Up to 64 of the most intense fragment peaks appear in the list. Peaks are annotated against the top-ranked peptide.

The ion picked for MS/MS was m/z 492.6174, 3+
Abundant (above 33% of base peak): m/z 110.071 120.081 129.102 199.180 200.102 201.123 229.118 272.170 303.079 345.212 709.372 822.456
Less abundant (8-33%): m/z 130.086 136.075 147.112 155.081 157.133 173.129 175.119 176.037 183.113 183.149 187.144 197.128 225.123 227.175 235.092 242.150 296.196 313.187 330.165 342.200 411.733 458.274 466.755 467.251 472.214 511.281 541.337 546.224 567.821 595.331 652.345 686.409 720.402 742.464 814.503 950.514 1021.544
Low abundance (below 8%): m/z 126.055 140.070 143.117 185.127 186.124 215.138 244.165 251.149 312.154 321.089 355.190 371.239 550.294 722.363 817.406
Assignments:
y1 +R	175.12
y2 +P	272.17
y3 +V	371.24
y3 2+	186.12
y4 +S	458.27
y5 +H	595.33
y6 +G	652.35
y7 +G	709.37
y7 2+	355.19
y8 +L	822.46
y8 2+	411.73
y9 +Q	950.51
y10 +A	1021.54
y10 2+	511.28
y11 2+ +L	567.82
b2 +LD	229.12
b3 +L	342.20
y9-H2O 2+	466.76
y9-NH3 2+	467.25
a2	201.12
LA-CO internal	157.13
LA internal	185.13
VP internal	197.13
LL-CO internal	199.18
AQ internal	200.10
LL internal	227.18
QL internal	242.15
LAQ internal	313.19
imm(H)	110.07
Matches:
* LDLLAQLGGHSVPR 0.99
Mods: none; Calculated monoisotopic mass: 1474.8256 Da; Mass error: +3.2 ppm; Neutral mass: 1474.830 Da; Residues the ladder does not order: L1-D2

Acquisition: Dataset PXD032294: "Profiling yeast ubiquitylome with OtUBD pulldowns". Taxon: Saccharomyces cerevisiae. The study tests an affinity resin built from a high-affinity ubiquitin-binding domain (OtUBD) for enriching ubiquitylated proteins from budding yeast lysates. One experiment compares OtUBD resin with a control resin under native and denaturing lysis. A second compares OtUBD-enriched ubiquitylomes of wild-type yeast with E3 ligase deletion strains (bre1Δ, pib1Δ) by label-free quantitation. The sample: material: whole cell lysate, affinity pulldown eluate; medium: YPD; time: mid-exponential phase. Digestion was done with trypsin. Data were collected on Q Exactive.